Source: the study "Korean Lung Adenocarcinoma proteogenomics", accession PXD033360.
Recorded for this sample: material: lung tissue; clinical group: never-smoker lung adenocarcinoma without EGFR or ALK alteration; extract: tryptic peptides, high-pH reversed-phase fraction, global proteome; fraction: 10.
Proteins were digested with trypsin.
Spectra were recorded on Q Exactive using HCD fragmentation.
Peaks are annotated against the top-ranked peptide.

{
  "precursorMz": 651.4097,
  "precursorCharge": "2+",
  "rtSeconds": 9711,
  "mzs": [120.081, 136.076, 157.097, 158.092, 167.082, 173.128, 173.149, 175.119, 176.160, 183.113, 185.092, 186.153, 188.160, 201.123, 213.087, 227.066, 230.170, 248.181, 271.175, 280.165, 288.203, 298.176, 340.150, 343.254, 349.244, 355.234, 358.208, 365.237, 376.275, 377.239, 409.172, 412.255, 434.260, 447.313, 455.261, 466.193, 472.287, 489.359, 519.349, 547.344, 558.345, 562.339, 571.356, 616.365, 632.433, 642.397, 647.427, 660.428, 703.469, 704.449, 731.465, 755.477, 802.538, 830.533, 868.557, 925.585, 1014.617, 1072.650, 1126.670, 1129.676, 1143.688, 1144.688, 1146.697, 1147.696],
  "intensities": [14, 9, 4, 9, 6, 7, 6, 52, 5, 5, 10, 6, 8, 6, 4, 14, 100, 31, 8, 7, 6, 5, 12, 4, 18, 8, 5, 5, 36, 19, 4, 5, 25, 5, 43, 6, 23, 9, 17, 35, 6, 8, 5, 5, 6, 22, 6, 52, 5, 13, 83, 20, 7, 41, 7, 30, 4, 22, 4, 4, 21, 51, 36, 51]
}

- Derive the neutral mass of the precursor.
  1300.805 Da, found by subtracting 1.00728 from the m/z and multiplying the difference by 2.

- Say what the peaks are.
  175.119 y1+, 288.203 y2+, 472.287 y4+, 571.356 y5+, 642.397 y6+, 755.477 y7+, 868.557 y8+, 925.585 y9+, 377.239 b1+, 434.260 b2+, 547.344 b3+, 660.428 b4+, 731.465 b5+, 830.533 b6+, 1014.617 b8+, 158.092 y1-NH3+, 271.175 y2-NH3+, 358.208 y3-NH3+, 455.261 y4-NH3+, 349.244 a1+, 519.349 a3+, 632.433 a4+, 703.469 a5+, 802.538 a6+, 157.097 PS-CO internal, 167.082 PS-H2O internal, 173.128 SI-CO internal, 183.113 SI-H2O internal, 185.092 PS internal, 201.123 SI internal, 280.165 PSI-H2O internal, 298.176 PSI internal, 355.234 GLLA internal, 120.081 imm(F), 230.170 cleaved tag

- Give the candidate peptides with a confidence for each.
  (+229.16)-FGLLAVPSIR [99%]

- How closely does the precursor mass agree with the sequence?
  Error -1.7 ppm vs. calculated m/z 651.4108.

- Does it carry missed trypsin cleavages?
  Missed cleavages: none.

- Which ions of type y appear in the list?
  y1, y2, y4, y5, y6, y7, y8 and y9.

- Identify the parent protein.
  Tetratricopeptide repeat protein 28 (TTC28, Q96AY4), residues 1450 to 1459.